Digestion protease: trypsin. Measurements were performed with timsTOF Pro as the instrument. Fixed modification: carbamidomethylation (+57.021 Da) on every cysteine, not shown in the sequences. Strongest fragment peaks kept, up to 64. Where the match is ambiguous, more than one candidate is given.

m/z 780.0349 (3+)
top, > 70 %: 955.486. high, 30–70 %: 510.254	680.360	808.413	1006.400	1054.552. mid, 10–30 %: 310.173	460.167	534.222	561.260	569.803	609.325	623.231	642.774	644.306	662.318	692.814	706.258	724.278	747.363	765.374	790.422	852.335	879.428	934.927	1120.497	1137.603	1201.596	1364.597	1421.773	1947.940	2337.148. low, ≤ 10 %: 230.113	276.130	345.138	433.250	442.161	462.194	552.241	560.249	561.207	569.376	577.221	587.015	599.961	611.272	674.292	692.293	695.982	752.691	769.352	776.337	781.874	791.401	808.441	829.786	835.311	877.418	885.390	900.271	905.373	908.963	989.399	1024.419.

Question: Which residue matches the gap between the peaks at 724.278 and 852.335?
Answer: The match is glutamine (Q): gap 128.057, residue mass 128.059.

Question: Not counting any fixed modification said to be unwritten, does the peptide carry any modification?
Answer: Yes, this peptide has oxidation on M12.

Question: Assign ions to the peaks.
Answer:
y2	310.173
y4	510.254
y5	609.325
y6	680.360
y7	808.413
y8	955.486
y9	1054.552
y10	1201.596
b5	460.167
b6	623.231
b7	724.278
b8	852.335
b10	1024.419
y17-18	1947.940
b8-17	835.311
b10-18	1006.400
internal TQ	230.113

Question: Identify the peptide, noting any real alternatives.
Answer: GGEESYTQATIM[Oxidation]VFQAVAEYK - 99%